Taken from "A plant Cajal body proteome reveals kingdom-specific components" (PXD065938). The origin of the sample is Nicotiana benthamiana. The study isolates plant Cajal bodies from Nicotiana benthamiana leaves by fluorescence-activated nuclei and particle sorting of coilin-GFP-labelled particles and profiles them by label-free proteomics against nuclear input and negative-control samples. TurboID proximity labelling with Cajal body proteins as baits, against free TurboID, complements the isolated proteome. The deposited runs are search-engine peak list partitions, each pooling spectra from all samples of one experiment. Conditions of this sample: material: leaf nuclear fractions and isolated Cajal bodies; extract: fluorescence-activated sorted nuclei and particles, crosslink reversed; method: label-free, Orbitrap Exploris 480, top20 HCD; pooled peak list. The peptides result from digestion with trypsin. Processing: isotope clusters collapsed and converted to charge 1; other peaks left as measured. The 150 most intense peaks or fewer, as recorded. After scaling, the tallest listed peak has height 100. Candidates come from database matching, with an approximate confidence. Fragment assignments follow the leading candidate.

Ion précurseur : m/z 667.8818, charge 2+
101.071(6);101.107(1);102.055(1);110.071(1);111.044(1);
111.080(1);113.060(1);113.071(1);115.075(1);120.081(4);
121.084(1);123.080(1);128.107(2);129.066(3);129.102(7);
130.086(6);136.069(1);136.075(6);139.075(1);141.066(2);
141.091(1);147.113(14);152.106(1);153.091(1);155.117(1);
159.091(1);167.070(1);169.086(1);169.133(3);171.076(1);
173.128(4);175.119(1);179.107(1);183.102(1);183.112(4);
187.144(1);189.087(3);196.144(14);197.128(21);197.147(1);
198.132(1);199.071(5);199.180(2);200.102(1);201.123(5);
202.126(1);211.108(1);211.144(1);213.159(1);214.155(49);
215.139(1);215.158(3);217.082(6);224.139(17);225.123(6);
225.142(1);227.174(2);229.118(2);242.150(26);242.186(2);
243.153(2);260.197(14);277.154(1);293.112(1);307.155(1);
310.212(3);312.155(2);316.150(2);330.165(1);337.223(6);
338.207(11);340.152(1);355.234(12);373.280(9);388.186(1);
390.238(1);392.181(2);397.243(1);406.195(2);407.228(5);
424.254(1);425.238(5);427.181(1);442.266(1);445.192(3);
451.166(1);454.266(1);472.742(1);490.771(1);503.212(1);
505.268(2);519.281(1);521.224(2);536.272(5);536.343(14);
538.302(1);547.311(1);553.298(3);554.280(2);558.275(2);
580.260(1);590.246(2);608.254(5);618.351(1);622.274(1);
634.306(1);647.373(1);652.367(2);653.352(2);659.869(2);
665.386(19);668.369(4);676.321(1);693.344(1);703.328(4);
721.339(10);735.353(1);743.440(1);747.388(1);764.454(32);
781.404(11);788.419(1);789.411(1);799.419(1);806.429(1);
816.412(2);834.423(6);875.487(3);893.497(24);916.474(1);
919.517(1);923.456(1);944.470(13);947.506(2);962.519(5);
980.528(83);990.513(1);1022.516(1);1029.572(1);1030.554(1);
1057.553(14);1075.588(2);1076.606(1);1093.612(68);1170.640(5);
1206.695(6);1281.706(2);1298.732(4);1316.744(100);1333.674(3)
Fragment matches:
101.071,a(1)
101.107,immonium K
102.055,immonium E
129.102,y(1)-H2O
130.086,y(1)-NH3
136.075,immonium Y
147.113,y(1)
173.128,int. LS-CO
183.112,int. LS-H2O
189.087,int. SE-CO
199.071,int. SE-H2O
199.180,int. LL-CO
201.123,int. LS
202.126,int. LS iso1
211.108,int. EV-H2O
214.155,a(2)
215.158,a(2) iso1
217.082,int. SE
224.139,b(2)-H2O
225.123,b(2)-NH3
225.142,b(2)-H2O iso1
227.174,int. LL
229.118,int. EV
242.150,b(2)
242.186,y(2)-H2O
243.153,b(2) iso1
260.197,y(2)
277.154,int. YL
293.112,int. EY
312.155,int. LSE-H2O
316.150,int. SEV
330.165,int. LSE
337.223,b(3)-H2O
338.207,b(3)-NH3
355.234,b(3)
373.280,y(3)
388.186,int. EYL-H2O
390.238,int. YLL
392.181,int. VEY
406.195,int. EYL
424.254,b(4)-H2O
425.238,b(4)-NH3
442.266,b(4)
445.192,int. SEVE
490.771,y(8)^2
505.268,int. VEYL
519.281,int. EYLL
521.224,int. EVEY
536.343,y(4)
538.302,y(9)-H2O^2
547.311,y(9)^2
553.298,b(5)-H2O
554.280,b(5)-NH3
647.373,y(5)-H2O
652.367,b(6)-H2O
653.352,b(6)-NH3
665.386,y(5)
764.454,y(6)
781.404,b(7)-H2O
799.419,b(7)
875.487,y(7)-H2O
893.497,y(7)
944.470,b(8)-H2O
962.519,y(8)-H2O
980.528,y(8)
1057.553,b(9)-H2O
1093.612,y(9)
1170.640,b(10)-H2O
1206.695,y(10)
Peptide call: QLLSEVEYLLK
Match probability: 99%
Other contenders: n/a
Modifications: none | Share of listed intensity explained: 70% | Cleavages seen: 10 of 10 | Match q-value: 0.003 | Peptide ends: one end was not made by the enzyme